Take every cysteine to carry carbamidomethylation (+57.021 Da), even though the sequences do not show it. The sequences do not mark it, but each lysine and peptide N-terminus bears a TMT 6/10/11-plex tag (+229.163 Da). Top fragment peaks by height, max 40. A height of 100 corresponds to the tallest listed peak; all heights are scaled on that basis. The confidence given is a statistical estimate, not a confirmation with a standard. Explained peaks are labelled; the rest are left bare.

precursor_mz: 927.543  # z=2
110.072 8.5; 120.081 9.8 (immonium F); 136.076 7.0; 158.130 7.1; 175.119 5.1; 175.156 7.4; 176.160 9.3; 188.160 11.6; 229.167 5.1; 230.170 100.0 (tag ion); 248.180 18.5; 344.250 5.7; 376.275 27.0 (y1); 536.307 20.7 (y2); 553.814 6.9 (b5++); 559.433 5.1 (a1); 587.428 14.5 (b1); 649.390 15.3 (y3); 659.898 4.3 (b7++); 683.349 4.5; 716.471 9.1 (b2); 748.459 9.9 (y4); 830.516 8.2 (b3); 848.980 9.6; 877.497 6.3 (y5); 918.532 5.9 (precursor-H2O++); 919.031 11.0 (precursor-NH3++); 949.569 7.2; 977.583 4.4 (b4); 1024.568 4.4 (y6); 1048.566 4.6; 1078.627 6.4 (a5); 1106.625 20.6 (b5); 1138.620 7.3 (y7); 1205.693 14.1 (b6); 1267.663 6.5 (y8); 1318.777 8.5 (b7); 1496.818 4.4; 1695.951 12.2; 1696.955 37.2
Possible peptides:
1. KENFEVLCK (very strong, 99%)
PTMs: only the fixed ones
Calculated monoisotopic mass: 1853.0689 Da
Bond coverage: 8 of 8
Species: Bos taurus
Residues the ladder does not order: none

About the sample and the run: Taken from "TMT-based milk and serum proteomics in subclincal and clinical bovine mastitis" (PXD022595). The biological source of the sample is Bos taurus. BCA protein assay; 35 µg protein reduced (DTT), alkylated (IAA), acetone-precipitated, trypsin-digested; TMT sixplex labelling with pooled internal standard; DDA LC-MS/MS on Q Exactive. Recorded for this sample: material: serum. Cleaved with trypsin. Run on Q Exactive.